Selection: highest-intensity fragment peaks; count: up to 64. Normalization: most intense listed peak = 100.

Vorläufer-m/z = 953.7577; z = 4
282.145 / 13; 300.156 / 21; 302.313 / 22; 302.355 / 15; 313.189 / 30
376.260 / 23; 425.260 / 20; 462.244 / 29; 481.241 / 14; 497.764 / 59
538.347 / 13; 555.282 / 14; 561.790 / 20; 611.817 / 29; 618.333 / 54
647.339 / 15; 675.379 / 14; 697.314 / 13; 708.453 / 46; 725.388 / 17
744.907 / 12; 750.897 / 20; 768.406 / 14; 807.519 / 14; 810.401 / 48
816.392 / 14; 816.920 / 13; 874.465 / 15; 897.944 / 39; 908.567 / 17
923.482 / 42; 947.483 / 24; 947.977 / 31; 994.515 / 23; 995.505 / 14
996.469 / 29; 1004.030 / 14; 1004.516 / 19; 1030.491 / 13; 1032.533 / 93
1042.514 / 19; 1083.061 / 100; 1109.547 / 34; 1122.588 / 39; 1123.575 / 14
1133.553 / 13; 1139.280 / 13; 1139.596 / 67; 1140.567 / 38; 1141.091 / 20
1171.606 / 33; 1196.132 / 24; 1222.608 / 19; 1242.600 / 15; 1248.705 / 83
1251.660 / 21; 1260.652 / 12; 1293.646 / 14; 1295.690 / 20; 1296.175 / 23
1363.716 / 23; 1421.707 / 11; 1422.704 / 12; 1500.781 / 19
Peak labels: 425.260 -> y3 +IHR, 538.347 -> y4 +I, 708.453 -> y6 +GL, 807.519 -> y7 +V, 908.567 -> y8 +T, 1248.705 -> y11 +PNE, 1363.716 -> y12 +D, 1500.781 -> y13 +H, 750.897 -> y13²⁺, 897.944 -> y15²⁺ +YM, 947.483 -> y16²⁺ +V, 1004.030 -> y17²⁺ +L, 1032.533 -> y18²⁺ +G, 1083.061 -> y19²⁺ +T, 1139.596 -> y20²⁺ +L, 1196.132 -> y21²⁺ +L, 1295.690 -> y23²⁺ +AQ, 1139.280 -> y31³⁺, 1171.606 -> y32³⁺ +P, 300.156 -> b3 +EGL, 996.469 -> b10, 1109.547 -> b11 +I, 1222.608 -> b12 +L, 1293.646 -> b13 +A, 1421.707 -> b14 +Q, 995.505 -> y17-NH3²⁺, 1251.660 -> y22-NH3²⁺, 282.145 -> b3-H2O, 313.189 -> internal-LAQ, 481.241 -> internal-PPSQA, 947.977 -> y16²⁺+i, 1422.704 -> b14+i
Peptide: EGLPPSQASEILAQLLTGLVYMHDPNETVGLIIHR
Est. probability: 99%
Mods: none
Formula: C170H275N45O52S
Calculated monoisotopic mass: 3810.9978 Da
Precursor error: +1.0 ppm
Intensity explained: 56%
Precursor neutral mass: 3811.002 Da

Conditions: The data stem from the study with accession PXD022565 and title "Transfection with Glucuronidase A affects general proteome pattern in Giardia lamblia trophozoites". Sample organism: Giardia duodenalis assemblage B. Sample details: strain: WBC6; material: trophozoites; genotype: wild type (untransfected); medium: modified TYI-S-33. Peptides were generated by digestion with trypsin. Acquired on Q Exactive HF with HCD.